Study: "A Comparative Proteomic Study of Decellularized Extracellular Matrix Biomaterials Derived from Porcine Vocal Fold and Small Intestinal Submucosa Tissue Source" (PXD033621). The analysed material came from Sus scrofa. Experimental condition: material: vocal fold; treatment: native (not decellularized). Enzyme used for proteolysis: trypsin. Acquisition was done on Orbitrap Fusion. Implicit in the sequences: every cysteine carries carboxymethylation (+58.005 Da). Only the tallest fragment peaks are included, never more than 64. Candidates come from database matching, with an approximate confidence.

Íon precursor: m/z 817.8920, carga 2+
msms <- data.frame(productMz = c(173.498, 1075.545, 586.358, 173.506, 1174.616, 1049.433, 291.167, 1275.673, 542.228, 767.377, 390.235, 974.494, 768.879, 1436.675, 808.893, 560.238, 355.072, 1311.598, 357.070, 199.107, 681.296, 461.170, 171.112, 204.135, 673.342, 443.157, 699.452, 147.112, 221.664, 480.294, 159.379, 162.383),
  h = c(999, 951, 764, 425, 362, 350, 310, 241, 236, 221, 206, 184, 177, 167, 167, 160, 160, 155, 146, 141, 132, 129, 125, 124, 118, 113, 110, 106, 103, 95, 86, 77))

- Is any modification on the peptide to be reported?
  No, nothing to report.

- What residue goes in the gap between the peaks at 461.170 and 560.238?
  The peaks are 99.068 apart, matching valine (V) with residue mass 99.068.

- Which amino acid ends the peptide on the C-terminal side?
  K = lysine.

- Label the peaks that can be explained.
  [(147.112, "y1 +K"), (204.135, "y2 +G"), (291.167, "y3 +S"), (390.235, "y4 +V"), (586.358, "y6 +PV"), (974.494, "y9 +CNI"), (1075.545, "y10 +T"), (1174.616, "y11 +V"), (1275.673, "y12 +T"), (1436.675, "y13 +C"), (767.377, "y14++ +P"), (199.107, "b2 +TP"), (461.170, "b4 +CT"), (560.238, "b5 +V"), (1049.433, "b9"), (443.157, "b4-H2O"), (542.228, "b5-H2O"), (171.112, "a2"), (808.893, "parent-H2O++")]

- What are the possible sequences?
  {"TPCTVTCNIPVVSGK": "firm"}

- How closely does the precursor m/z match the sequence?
  The error is +0.2 ppm, given a calculated m/z of 817.8918.